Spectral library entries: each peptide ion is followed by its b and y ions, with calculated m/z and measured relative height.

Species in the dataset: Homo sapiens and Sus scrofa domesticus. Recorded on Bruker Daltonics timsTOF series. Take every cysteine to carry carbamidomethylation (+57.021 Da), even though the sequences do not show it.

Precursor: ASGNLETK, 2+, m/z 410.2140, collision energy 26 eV
248.160|27 (y2)
377.203|34 (y3)
490.287|19 (y4)
604.330|15 (y5)
661.352|100 (y6)
748.384|24 (y7)

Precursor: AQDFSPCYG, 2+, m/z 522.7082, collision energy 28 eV
200.103|69 (b2)
239.103|100 (y2)
315.130|93 (b3)
399.133|34 (y3)
462.198|67 (b4)
496.186|94 (y4)
549.230|67 (b5)
583.218|74 (y5)
646.283|68 (b6)
806.314|65 (b7)

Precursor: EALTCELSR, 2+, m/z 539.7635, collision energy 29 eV
201.087|60 (b2)
262.151|44 (y2)
314.171|32 (b3)
375.235|37 (y3)
504.278|50 (y4)
575.249|30 (b5)
664.308|100 (y5)
765.356|83 (y6)
878.440|27 (y7)
949.477|38 (y8)

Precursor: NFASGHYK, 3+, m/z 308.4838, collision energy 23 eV
252.632|23 (y4++)
296.148|21 (y5++)
310.176|46 (y2)
331.666|38 (y6++)
447.235|24 (y3)
504.257|44 (y4)
591.289|100 (y5)
662.326|10 (y6)

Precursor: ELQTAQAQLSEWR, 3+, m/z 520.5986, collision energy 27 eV
361.198|33 (y2)
371.193|32 (b3)
445.230|23 (y7++)
472.240|39 (b4)
490.241|46 (y3)
509.259|30 (y8++)
543.277|40 (b5)
577.273|100 (y4)
671.336|29 (b6)
690.357|36 (y5)
742.373|6 (b7)
818.416|18 (y6)
870.432|19 (b8)
889.453|28 (y7)
1017.511|12 (y8)

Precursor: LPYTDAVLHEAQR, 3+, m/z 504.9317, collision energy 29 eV
303.178|39 (y2)
320.662|69 (y5++)
374.207|17 (b3)
374.215|23 (y3)
426.738|21 (y7++)
503.257|43 (y4)
519.770|43 (y9++)
570.290|58 (b10++)
570.294|34 (y10++)
640.316|91 (y5)
651.826|100 (y11++)
700.352|44 (y12++)
753.400|35 (y6)
760.388|12 (b7)
852.469|5 (y7)
923.506|9 (y8)
1038.533|10 (y9)
1139.573|12 (b10)
1139.580|4 (y10)

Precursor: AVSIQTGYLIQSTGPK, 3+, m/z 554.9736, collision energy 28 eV
301.187|36 (y3)
365.708|57 (y7++)
489.267|100 (y5)
617.325|35 (y6)
657.357|6 (b7)
730.409|75 (y7)
820.420|26 (b8)
843.493|43 (y8)
1006.557|5 (y9)
1063.578|14 (y10)

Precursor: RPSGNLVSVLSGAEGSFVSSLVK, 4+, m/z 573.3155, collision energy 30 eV
316.703|64 (y6++)
446.297|57 (y4)
512.258|100 (b5)
512.301|37 (b10++)
526.785|67 (y10++)
533.329|44 (y5)
562.303|97 (y11++)
625.342|73 (b6)
632.398|54 (y6)
634.330|99 (y13++)
724.410|49 (b7)
779.466|9 (y7)
811.442|48 (b8)
866.498|31 (y8)
910.510|53 (b9)
923.520|53 (y9)
1023.595|45 (b10)
1052.562|39 (y10)
1123.599|46 (y11)
1180.621|8 (y12)

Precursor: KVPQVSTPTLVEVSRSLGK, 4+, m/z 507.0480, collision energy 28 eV
276.679|90 (b5++)
438.251|75 (y8++)
453.282|27 (b4)
487.785|100 (y9++)
526.311|28 (b10++)
544.327|91 (y10++)
560.352|42 (y5)
594.851|75 (y11++)
639.382|22 (b6)
640.366|16 (b12++)
643.377|85 (y12++)
647.383|66 (y6)
693.901|64 (y13++)
740.430|27 (b7)
746.452|42 (y7)
875.495|34 (y8)
974.563|44 (y9)
1087.647|22 (y10)